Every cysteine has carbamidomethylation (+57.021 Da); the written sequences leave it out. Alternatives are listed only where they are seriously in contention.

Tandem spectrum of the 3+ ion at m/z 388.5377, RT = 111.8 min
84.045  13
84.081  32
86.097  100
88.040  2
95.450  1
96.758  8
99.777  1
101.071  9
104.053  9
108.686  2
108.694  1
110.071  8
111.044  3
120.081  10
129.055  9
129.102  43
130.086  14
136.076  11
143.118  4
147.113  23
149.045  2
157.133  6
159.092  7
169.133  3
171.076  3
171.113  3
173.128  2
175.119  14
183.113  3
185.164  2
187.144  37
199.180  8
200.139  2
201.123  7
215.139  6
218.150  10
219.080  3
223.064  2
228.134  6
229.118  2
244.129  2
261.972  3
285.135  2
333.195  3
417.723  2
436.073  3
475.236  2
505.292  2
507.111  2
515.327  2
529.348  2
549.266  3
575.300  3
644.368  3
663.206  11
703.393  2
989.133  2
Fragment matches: 84.045 = imm(E-H2O), 84.081 = imm(K-NH3), 86.097 = imm(L/I), 88.040 = imm(D), 104.053 = imm(M), 129.102 = y_1-H2O, 130.086 = y_1-NH3, 147.113 = y_1, 187.144 = a_2, 200.139 = y_2-H2O, 201.123 = y_2-NH3, 215.139 = b_2, 218.150 = y_2, 229.118 = internal LD, 244.129 = internal KD, 417.723 = y_7(2+), 475.236 = y_8(2+), 575.300 = y_5, 703.393 = y_6
Possible sequences:
* TLDMKDLEAK - 0.99
PTMs: none | Monoisotopic mass: 1162.5904 Da | Precursor error: +0.8 ppm | Bond coverage: 6 of 9 | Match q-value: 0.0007 | From protein: Aminotransferase class I/classII large domain-containing protein (TRIADDRAFT_58556, B3S311) | Location: 182-191 | Order not shown by the fragments: T1-L2, D6-E8

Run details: Species sampled: Trichoplax sp. H2. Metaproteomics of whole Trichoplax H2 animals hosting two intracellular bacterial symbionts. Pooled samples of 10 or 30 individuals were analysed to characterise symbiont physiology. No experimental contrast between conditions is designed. Experimental condition: material: whole animals. Proteolytic enzyme: trypsin. Note that the data were acquired on Q Exactive with HCD fragmentation.